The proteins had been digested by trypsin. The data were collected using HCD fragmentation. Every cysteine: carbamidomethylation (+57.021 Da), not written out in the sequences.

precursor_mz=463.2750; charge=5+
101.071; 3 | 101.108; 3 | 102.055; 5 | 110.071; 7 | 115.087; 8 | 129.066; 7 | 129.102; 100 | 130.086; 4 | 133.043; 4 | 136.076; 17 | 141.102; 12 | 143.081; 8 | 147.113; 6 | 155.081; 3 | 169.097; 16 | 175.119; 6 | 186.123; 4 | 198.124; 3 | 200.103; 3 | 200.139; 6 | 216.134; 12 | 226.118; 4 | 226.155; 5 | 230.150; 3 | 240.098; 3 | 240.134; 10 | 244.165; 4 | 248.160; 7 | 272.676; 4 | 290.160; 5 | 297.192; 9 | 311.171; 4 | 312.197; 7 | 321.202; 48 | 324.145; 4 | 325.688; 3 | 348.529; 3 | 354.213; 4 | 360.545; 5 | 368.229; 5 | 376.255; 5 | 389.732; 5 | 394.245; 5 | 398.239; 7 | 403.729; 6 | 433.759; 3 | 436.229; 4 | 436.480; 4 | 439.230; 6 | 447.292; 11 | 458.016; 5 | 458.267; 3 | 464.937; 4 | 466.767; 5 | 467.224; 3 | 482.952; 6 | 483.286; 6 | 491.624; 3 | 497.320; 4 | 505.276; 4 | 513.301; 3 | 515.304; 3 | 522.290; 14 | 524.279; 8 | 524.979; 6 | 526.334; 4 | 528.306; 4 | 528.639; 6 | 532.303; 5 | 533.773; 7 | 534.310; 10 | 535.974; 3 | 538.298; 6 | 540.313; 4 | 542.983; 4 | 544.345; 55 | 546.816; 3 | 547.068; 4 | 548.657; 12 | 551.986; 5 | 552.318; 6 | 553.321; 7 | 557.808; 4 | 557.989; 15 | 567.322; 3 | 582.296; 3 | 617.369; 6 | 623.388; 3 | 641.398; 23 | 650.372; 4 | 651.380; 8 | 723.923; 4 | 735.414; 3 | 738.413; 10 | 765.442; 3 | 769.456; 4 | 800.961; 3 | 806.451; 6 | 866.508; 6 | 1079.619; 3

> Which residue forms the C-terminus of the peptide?
K (lysine).

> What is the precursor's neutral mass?
With 1.00728 as the proton mass, (m/z − 1.00728) × 5 = 2311.339 Da.

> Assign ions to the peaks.
mz,ion
147.11,y1
248.16,y2
376.26,y3
447.29,y4
544.35,y5
272.68,y5++
641.40,y6
321.20,y6++
769.46,y8
1079.62,y12
540.31,y12++
360.55,y12+++
723.92,y16++
482.95,y16+++
226.16,b2
297.19,b3
354.21,b4
538.30,b6
651.38,b7
738.41,b8
866.51,b9
433.76,b9++
553.32,b12++
617.37,b13++
491.62,b16+++
515.30,b17+++
800.96,b18++
534.31,b18+++
557.99,b19+++
129.10,y1-H2O
130.09,y1-NH3
230.15,y2-H2O
526.33,y5-H2O
623.39,y6-H2O
312.20,y6-H2O++
169.10,b4-NH3++
101.11,a1
101.07,int AG-CO
115.09,int AA-CO
129.07,int AG
143.08,int AA
155.08,int GP
198.12,int SK-H2O
200.10,int AAG
200.14,int AK
216.13,int SK
226.12,int PAG
240.13,int PAA
311.17,int PAAA
368.23,int KPAA
394.25,int PPAK
398.24,int PAKT
439.23,int PAAAGA
513.30,int PSISK
483.29,y16+++ 13C

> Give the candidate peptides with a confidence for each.
KPAGPSISKPAAKPAAAGAPPAKTK (almost certain)